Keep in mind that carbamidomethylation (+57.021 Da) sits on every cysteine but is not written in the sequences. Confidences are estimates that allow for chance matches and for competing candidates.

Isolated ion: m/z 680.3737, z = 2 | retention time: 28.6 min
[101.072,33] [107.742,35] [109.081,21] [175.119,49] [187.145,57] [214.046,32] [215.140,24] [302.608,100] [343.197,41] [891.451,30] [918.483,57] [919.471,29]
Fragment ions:
175.119	y1
918.483	y8
215.140	b2
343.197	b3
187.145	a2
101.072	Imm-Q
Rank 1: TLQVSSTGWKPR (0.90)
Formula: C60H98N18O18
Monoisotopic mass: 1358.7306 Da
Precursor error: +1.6 ppm
Bonds covered: 4 of 11
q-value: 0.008
Precursor neutral mass: 1358.733 Da
Order not shown by the fragments: T1-L2, S5-P11

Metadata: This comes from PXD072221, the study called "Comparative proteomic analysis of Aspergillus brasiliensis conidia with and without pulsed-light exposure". The material is from Aspergillus brasiliensis CBS 101740. Sample details: strain: CBS 101740; material: conidia; treatment: untreated control; dose: 0 J/cm2. The digesting enzyme was trypsin. MS instrument: Q Exactive HF.